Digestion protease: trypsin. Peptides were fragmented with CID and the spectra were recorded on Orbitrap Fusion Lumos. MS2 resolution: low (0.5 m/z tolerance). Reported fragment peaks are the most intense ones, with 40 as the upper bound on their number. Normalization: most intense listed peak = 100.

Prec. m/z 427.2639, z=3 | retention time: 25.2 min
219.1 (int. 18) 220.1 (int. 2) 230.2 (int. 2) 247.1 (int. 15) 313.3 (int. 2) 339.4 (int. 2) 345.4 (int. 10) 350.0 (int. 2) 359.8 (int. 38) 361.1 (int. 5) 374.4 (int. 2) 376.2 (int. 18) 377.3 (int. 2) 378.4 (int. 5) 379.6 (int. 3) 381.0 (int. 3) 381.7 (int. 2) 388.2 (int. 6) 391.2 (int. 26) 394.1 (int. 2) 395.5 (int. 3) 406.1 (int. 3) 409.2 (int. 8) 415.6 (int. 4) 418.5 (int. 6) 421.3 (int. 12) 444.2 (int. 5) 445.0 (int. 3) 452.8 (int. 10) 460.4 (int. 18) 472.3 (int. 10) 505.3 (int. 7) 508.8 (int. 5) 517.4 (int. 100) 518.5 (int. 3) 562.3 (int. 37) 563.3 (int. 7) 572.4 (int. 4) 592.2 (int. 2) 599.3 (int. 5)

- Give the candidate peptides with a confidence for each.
  * FVNK(tmt)GEK(tmt) 99%

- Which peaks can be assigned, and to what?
  a2 = 219.1, b2 = 247.1, y5³⁺ = 345.4, b4²⁺ = 359.8, b3 = 361.1, y1 = 376.2, y1 M+1 = 377.3, b5²⁺ = 388.2, precursor-H2O³⁺ = 421.3, b6²⁺ = 452.8, y4²⁺ = 460.4, y2 = 505.3, y5²⁺ = 517.4, y3 = 562.3, y3 M+1 = 563.3